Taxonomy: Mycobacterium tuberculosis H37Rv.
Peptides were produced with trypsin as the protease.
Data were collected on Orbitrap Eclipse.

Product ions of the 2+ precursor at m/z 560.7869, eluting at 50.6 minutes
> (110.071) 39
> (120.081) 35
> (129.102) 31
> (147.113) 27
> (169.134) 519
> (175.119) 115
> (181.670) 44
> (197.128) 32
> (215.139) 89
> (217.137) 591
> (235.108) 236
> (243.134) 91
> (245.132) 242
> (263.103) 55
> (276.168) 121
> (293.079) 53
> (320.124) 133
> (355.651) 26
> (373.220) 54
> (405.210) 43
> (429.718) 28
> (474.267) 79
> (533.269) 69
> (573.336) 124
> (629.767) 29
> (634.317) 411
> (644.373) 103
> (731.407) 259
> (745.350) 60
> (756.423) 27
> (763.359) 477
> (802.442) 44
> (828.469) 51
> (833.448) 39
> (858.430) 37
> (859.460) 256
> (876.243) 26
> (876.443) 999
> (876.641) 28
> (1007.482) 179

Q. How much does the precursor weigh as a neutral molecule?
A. 1119.559 Da, obtained as 2 × (m/z − 1.00728).

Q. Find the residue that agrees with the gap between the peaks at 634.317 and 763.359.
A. The observed gap, 129.042, agrees with the residue mass of glutamate (E), 129.043.

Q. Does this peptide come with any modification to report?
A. No.

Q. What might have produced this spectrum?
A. LMLETQETR (confidence 99%)

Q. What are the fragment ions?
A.
y(1)	175.119
y(2)	276.168
y(3)	405.210
y(4)	533.269
y(5)	634.317
y(6)	763.359
y(7)	876.443
y(8)	1007.482
b(2)	245.132
y(6)-H2O	745.350
y(7)-H2O	858.430
y(7)-H2O 2+	429.718
a(2)	217.137
internal LE-CO	215.139
internal LE	243.134

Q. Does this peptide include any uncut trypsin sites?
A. No missed cleavages.

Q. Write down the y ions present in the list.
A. y1, y2, y3, y4, y5, y6, y7 and y8.

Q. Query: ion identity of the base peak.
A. Peak m/z 876.443 -> y(7): the last 7 residues (LETQETR), charge 1+.